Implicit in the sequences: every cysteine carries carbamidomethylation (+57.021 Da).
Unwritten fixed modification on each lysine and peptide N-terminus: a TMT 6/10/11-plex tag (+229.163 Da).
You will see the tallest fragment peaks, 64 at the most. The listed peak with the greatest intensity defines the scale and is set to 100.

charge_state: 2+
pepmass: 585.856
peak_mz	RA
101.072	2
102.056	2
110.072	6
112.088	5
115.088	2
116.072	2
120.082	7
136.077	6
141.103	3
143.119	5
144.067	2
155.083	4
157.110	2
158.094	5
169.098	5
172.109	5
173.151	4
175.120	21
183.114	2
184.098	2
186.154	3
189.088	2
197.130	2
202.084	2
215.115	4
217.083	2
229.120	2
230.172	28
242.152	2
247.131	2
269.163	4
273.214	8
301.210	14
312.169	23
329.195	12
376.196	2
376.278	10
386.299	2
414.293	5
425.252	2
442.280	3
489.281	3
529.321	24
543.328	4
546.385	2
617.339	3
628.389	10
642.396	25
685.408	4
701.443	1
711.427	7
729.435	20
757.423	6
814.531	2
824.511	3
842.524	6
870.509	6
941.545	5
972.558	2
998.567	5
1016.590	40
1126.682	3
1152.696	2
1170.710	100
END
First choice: AIDVTLPGR (confidence 99%)
Modifications: only the fixed ones
Molecular formula: C49[13C]4H92N13[15N]O15
Calculated mass: 1169.6971 Da
Intensity explained: 70%
Bonds covered: 7 of 8
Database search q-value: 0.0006
Protein match: Phenylalanine--tRNA ligase alpha subunit (pheS, Q0KBY9)
Residues: 92-100
Termini: one end was not made by the enzyme
Stretches of unproven order: P7-G8
Fragment assignments:
m/z 112.088: Imm-R-NH3
m/z 155.083: internal PG
m/z 157.110: y1-H2O+
m/z 158.094: y1-NH3+
m/z 175.120: y1+
m/z 215.115: y2-NH3+
m/z 229.120: internal ID
m/z 230.172: tag ion
m/z 273.214: a1+
m/z 301.210: b1+
m/z 312.169: y3-NH3+
m/z 329.195: y3+
m/z 386.299: a2+
m/z 414.293: b2+
m/z 425.252: y4-NH3+
m/z 442.280: y4+
m/z 529.321: b3+
m/z 543.328: y5+
m/z 628.389: b4+
m/z 642.396: y6+
m/z 701.443: a5+
m/z 711.427: b5-H2O+
m/z 729.435: b5+
m/z 757.423: y7+
m/z 814.531: a6+
m/z 824.511: b6-H2O+
m/z 842.524: b6+
m/z 870.509: y8+
m/z 1170.710: precursor+

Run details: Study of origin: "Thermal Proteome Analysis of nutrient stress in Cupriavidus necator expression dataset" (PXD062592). The sample under study is from Cupriavidus necator H16. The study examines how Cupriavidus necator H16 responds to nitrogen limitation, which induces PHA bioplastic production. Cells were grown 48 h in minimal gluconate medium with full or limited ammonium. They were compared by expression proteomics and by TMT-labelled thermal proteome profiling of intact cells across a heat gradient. Sample details: strain: H16; material: cells. Enzymatic digestion was performed using trypsin. MS/MS acquired on Q Exactive. The peak lists were processed by MaxQuant, which moves fragments of known charge to their 1+ m/z.